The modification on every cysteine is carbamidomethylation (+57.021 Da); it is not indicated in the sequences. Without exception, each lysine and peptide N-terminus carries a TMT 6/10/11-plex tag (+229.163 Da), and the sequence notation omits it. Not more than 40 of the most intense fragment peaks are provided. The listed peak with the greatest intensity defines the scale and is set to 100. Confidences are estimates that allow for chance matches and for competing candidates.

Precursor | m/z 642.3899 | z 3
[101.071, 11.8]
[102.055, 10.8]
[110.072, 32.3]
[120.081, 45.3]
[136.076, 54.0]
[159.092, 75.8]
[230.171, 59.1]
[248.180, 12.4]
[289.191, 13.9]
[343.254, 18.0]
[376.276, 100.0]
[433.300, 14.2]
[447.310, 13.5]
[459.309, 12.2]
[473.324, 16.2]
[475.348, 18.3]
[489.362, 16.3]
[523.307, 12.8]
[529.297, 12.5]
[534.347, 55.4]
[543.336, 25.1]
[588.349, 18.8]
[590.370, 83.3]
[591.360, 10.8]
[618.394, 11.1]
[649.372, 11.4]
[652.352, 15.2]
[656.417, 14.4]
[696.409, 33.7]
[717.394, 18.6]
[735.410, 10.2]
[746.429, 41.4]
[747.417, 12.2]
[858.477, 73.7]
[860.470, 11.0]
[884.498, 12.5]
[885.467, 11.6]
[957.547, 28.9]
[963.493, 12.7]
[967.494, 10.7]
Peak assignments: 376.28 = y_1 | 433.30 = y_2 | 534.35 = y_3 | 649.37 = y_4 | 746.43 = y_5 | 735.41 = y_11^2 | 343.25 = b_1 | 590.37 = b_8^2 | 696.41 = b_10^2 | 102.06 = immonium E | 230.17 = intact tag
Best hit: ILELLRPDPN[Deamidated]TGK
Posterior probability: 99%
Mods: deamidation on N10 | Elemental formula: C81[13C]8H151N19[15N]2O25 | Mass error: +4.1 ppm | Share of listed intensity explained: 41% | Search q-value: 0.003 | Taxon: Rattus norvegicus | Observed mass: 1924.148 Da | Residues the ladder does not order: E3-D8

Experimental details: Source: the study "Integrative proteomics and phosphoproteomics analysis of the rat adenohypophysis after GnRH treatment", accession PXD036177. The sample is from Rattus norvegicus. The sample: material: adenohypophysis; multiplexed conditions: negative control and GnRH (gonadorelin) treated. Protein cleavage by trypsin. Which instrument and fragmentation? Q Exactive HF and HCD.